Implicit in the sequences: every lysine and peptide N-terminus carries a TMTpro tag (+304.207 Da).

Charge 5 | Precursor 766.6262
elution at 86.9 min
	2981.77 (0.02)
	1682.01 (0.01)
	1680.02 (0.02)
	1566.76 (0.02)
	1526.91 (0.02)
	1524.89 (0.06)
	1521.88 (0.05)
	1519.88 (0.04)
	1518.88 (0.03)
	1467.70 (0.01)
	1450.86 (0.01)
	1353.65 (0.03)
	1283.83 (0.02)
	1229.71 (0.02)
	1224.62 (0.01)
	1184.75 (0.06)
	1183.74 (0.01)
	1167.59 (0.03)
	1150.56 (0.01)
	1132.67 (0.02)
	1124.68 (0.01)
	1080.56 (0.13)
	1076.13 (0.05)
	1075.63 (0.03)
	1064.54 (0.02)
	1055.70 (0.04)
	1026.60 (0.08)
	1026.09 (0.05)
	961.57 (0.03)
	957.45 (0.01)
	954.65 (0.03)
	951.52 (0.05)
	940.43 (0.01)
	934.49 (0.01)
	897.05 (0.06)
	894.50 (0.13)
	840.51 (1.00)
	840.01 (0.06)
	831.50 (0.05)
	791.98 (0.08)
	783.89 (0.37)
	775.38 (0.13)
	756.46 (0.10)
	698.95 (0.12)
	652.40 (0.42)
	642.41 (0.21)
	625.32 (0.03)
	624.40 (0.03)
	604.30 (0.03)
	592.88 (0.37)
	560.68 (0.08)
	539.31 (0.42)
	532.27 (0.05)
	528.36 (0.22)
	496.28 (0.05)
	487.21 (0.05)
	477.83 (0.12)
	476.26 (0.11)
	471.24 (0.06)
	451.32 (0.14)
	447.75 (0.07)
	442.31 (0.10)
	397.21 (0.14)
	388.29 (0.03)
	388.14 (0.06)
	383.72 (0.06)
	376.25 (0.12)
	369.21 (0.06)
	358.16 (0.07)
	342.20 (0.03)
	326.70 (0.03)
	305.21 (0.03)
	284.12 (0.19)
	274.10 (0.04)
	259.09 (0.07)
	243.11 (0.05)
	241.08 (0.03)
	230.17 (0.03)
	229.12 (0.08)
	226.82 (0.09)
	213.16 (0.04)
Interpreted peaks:
213.16 internal VL
229.12 internal VE
241.08 internal EE-H2O
243.11 internal NQ
259.09 internal EE
274.10 internal GES
284.12 internal PAD
305.21 tag ion
342.20 internal LVE
358.16 internal VEE
376.25 b1
388.14 internal SGEN
397.21 internal IPAD
442.31 y2(2+)
451.32 y1
471.24 internal LVEE
477.83 y3(2+)
496.28 internal PADLV
528.36 y4(2+)
539.31 b2
560.68 y10(3+)
592.88 y5(2+)
624.40 a3
625.32 internal PADLVE
642.41 y6(2+)
652.40 b3
698.95 y7(2+)
756.46 y8(2+)
791.98 y9(2+)
831.50 y10-H2O(2+)
840.51 y10(2+)
894.50 b5
897.05 y11(2+)
934.49 b6-NH3
951.52 b6
954.65 y3
961.57 y12(2+)
1026.09 y13(2+)
1026.60 y13(2+) 13C
1055.70 y4
1075.63 y14(2+)
1076.13 y14(2+) 13C
1080.56 b7
1150.56 b8-NH3
1167.59 b8
1184.75 y5
1224.62 b9
1283.83 y6
1353.65 b10
1467.70 b11
1566.76 b12
1680.02 y10
Proposed sequence: AYINQGESGENVLVEEIPADLVETAKK [99%]
Elemental formula: C151[13C]21H281N35[15N]6O55 | Mass error: -0.8 ppm | Intensity explained: 78% | Bond coverage: 25 of 26 | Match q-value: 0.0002 | Source protein: Elongation factor G 2 (fusA2, Q6MP77) | Protein positions: 186-212 | Order not shown by the fragments: N4-Q5

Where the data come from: Organism: Bdellovibrio bacteriovorus HD100. Experimental condition: strain: HD100 and K-12 MG1655; material: cell pellet; genotype: wild type; medium: Ca/HEPES buffer. The digest was prepared with trypsin. Run on Orbitrap Fusion Lumos.